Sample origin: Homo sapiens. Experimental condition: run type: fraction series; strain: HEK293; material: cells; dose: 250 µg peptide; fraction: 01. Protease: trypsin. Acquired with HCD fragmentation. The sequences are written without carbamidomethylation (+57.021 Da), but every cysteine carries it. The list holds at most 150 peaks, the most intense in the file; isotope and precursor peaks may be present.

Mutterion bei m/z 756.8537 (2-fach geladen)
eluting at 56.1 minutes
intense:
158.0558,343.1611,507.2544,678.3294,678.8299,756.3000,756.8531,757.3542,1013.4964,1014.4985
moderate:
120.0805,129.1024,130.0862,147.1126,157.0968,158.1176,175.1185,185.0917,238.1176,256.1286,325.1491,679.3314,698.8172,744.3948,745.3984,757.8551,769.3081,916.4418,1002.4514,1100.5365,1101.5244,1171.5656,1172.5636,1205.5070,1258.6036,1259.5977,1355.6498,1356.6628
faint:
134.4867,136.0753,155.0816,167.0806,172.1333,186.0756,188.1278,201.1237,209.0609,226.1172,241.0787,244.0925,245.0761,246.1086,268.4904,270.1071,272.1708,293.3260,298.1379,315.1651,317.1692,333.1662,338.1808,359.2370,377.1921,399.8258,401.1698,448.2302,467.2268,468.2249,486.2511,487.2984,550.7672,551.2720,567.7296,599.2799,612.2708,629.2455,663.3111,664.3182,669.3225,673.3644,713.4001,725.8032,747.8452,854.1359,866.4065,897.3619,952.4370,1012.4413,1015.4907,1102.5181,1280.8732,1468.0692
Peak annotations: y1 at 175.1185, y3 at 359.2370, y4 at 487.2984, y6 at 673.3644, y7 at 744.3948, y9 at 916.4418, y10 at 1013.4964, y10++ at 507.2544, y11 at 1100.5365, y11++ at 550.7672, y12 at 1171.5656, y13 at 1258.6036, y14 at 1355.6498, y14++ at 678.3294, b8 at 769.3081, b10 at 897.3619, y14-H2O++ at 669.3225, precursor-H2O++ at 747.8452, precursor++ at 756.8531, int PG at 155.0816, int PS-CO at 157.0968, int PS-H2O at 167.0806, int PS at 185.0917, int PSA-H2O at 238.1176, int GDA at 244.0925, int SAS at 246.1086, int PSA at 256.1286, int PGD at 270.1071, int PSAS at 343.1611, y11++ isotope at 551.2720, y14++ isotope at 678.8299, y14++ 2nd isotope at 679.3314, y7 isotope at 745.3984, precursor++ isotope at 757.3542, precursor++ 2nd isotope at 757.8551, y10 isotope at 1014.4985, y12 isotope at 1172.5636, y13 isotope at 1259.5977, y14 isotope at 1356.6628
Suggested sequence: [Acetyl]-DPSASPGDAGEQAIR
Confidence: good
Modified residues: acetylation on the N-terminus
Intensity explained: 71%
Backbone bonds with an ion: 12 of 14
Source protein: Vinculin (VCL, P18206)
Protein's organism: Homo sapiens
Precursor neutral mass: 1511.693 Da